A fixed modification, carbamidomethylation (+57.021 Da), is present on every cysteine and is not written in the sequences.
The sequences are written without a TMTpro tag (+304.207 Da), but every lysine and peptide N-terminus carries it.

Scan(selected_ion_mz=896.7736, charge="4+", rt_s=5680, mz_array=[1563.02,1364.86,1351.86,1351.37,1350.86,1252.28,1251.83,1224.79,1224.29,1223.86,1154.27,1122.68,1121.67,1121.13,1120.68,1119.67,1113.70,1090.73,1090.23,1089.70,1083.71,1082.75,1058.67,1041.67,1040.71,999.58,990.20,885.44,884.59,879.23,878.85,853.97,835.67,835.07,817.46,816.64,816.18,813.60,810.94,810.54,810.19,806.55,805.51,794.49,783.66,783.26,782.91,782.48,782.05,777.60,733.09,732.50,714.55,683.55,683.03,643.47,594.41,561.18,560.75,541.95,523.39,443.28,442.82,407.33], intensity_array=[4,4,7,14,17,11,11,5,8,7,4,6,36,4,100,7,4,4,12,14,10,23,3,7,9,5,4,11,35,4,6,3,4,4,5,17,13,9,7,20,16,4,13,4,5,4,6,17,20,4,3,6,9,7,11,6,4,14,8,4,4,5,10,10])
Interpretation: APAVAVAPTPVQPPIIVAPVATVPAM[Oxidation]PQEK
Probability: 90%
Could also be: none
Mass error: -1.5 ppm | Intensity explained: 46% | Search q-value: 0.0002 | Protein: Ribosome-binding protein 1 (RRBP1, Q9P2E9) | Location: 102-131 | Protein's organism: Homo sapiens | Precursor neutral mass: 3583.065 Da | Stretches of unproven order: A1-V4, P8-T9, P10-Q12, P13-A18, P19-V23, P24-M26, P27-K30
Assignments:
407.33	b6^2
442.82	b7^2
561.18	y7^2
643.47	b4
714.55	b5
794.49	y12^2
805.51	y4
806.55	y4 isotope
813.60	b6
884.59	b7
885.44	b7 isotope
990.20	b18-H2O^2
1082.75	b9
1083.71	b9 isotope
1089.70	y18^2
1120.68	y7
1223.86	b23-H2O^2
1251.83	y21^2
1350.86	y23^2

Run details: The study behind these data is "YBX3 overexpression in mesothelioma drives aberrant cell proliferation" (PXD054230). Source organism: Homo sapiens. OOPS (AGPC phase partition) interfaces and inputs solubilised in RapiGest, reduced, alkylated, trypsin digested, TMTpro labelled, high-pH reverse-phase fractionated; nano-LC C18 on Orbitrap Eclipse, DDA with TMT MS2/MS3. The enzyme used for digestion was trypsin. Fragmentation by CID. Fragment tolerance: 0.5 m/z.